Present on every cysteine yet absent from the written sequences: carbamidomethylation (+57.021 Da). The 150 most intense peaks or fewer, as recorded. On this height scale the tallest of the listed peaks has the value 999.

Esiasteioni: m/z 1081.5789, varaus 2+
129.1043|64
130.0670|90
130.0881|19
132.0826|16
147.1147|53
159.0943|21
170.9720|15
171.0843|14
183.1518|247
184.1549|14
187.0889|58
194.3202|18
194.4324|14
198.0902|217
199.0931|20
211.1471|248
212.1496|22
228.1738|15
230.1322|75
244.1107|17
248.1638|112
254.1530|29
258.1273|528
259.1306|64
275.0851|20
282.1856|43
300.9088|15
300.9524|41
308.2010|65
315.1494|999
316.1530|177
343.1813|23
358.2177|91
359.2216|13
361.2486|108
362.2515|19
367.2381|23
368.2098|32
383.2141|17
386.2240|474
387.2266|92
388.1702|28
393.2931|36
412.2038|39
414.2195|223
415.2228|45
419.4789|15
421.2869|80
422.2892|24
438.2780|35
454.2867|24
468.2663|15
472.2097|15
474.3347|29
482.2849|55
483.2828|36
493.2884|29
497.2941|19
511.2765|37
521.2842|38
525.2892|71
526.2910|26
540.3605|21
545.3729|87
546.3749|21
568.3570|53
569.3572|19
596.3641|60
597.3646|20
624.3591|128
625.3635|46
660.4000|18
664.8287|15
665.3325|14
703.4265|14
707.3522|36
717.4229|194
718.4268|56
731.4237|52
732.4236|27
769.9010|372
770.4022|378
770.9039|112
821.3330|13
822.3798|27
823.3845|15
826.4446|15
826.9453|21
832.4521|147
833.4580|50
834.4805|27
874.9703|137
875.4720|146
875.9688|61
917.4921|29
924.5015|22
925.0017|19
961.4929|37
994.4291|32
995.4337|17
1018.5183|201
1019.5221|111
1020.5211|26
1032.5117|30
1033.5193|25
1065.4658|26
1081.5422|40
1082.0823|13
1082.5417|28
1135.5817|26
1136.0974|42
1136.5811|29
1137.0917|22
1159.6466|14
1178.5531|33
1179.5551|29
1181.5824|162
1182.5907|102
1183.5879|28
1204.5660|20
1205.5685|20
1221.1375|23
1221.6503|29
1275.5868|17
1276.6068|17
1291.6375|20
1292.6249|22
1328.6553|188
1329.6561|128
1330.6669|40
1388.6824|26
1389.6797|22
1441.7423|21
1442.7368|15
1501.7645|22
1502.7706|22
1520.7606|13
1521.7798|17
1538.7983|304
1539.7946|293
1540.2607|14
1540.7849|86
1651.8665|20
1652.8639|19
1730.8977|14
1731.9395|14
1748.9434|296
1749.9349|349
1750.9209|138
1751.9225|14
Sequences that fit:
1) AWGVPLPIFYGEN[Deamidated]GDAIITK [0.99]
Error: +15.6 ppm; Share of listed intensity explained: 81%; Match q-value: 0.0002; Residues whose order the peaks leave open: A1-W2
Matched peaks: 129.1043: y1-H2O, 130.0881: y1-NH3, 147.1147: y1, 159.0943: W immonium, 183.1518: int PL-CO, 184.1549: int PL-CO+i, 211.1471: int PL, 212.1496: int PL+i, 230.1322: a2, 244.1107: int WG, 248.1638: y2, 254.1530: int GVP, 258.1273: b2, 259.1306: b2+i, 308.2010: int PLP, 315.1494: b3, 316.1530: b3+i, 343.1813: int WGV, 358.2177: int PIF, 359.2216: int PIF+i, 361.2486: y3, 362.2515: y3+i, 367.2381: int GVPL, 386.2240: a4, 387.2266: a4+i, 414.2195: b4, 415.2228: b4+i, 421.2869: int PLPI, 422.2892: int PLPI+i, 474.3347: y4, 511.2765: b5, 521.2842: int PIFY, 545.3729: y5, 546.3749: y5+i, 568.3570: int PLPIF, 569.3572: int PLPIF+i, 596.3641: a6, 597.3646: a6+i, 624.3591: b6, 625.3635: b6+i, 660.4000: y6, 664.8287: y12^2, 665.3325: y12^2+i, 707.3522: int PIFYGE, 717.4229: y7, 718.4268: y7+i, 731.4237: int PLPIFY, 732.4236: int PLPIFY+i, 769.9010: y14^2, 770.4022: y14^2+i, 770.9039: y14^2+2i, 826.4446: y15^2, 826.9453: y15^2+i, 832.4521: y8, 833.4580: y8+i, 874.9703: y16^2, 875.4720: y16^2+i, 875.9688: y16^2+2i, 924.5015: y17^2, 925.0017: y17^2+i, 961.4929: y9, 1018.5183: y10, 1019.5221: y10+i, 1020.5211: y10+2i, 1181.5824: y11, 1182.5907: y11+i, 1183.5879: y11+2i, 1328.6553: y12, 1329.6561: y12+i, 1330.6669: y12+2i, 1441.7423: y13, 1442.7368: y13+i, 1521.7798: y14-NH3, 1538.7983: y14, 1539.7946: y14+i, 1540.7849: y14+2i, 1651.8665: y15, 1652.8639: y15+i, 1748.9434: y16, 1749.9349: y16+i

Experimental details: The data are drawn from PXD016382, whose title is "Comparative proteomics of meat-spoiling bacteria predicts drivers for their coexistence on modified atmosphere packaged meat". Recorded for this sample: material: bacterial cells; medium: meat simulation medium; time: exponential growth phase. The protein sample was treated with trypsin for digestion. MS/MS on Q Exactive HF-X, fragmentation by HCD.